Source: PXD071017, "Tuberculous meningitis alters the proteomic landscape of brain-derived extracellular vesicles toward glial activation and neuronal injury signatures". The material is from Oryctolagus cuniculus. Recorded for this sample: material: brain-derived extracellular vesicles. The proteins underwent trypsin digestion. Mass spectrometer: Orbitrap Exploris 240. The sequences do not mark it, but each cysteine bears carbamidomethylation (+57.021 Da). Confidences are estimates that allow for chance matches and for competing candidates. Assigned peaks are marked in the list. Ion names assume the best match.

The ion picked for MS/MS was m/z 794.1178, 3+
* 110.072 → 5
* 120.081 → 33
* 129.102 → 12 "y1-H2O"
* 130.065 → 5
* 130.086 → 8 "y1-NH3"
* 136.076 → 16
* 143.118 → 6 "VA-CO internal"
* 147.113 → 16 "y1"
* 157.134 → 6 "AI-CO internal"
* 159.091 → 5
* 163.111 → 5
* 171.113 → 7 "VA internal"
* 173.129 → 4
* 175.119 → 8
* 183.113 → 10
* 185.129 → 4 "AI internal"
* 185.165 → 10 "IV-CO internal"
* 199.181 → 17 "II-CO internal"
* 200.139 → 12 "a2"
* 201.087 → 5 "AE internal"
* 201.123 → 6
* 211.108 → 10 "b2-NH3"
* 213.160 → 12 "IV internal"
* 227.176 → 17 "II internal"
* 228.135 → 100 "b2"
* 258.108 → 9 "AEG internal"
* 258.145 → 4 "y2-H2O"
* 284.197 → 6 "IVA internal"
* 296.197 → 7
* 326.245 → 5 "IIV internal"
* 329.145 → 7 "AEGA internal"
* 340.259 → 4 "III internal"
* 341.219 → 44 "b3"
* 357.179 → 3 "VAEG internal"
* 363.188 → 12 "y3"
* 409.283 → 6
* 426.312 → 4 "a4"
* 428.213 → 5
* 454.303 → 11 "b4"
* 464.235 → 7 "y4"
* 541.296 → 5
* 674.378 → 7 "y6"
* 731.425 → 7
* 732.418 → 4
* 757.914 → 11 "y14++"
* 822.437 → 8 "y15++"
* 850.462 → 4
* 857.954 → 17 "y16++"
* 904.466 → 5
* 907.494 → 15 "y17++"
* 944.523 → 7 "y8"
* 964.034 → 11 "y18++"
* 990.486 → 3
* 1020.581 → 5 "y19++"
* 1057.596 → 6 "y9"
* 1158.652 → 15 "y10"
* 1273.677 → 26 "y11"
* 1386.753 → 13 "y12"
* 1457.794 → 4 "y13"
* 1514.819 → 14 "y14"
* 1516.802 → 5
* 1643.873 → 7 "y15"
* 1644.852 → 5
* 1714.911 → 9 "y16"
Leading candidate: LNIIIVAEGAIDTLNRPITSEK
Reliability: confident, 99%
Modified residues: none | Molecular formula: C105H182N28O34 | Calculated mass: 2379.3373 Da | Bonds covered: 17 of 21 | Source protein: ATP-dependent 6-phosphofructokinase, platelet type (PFKP, P47859) | Protein positions: 266-287 | Taxon: Oryctolagus cuniculus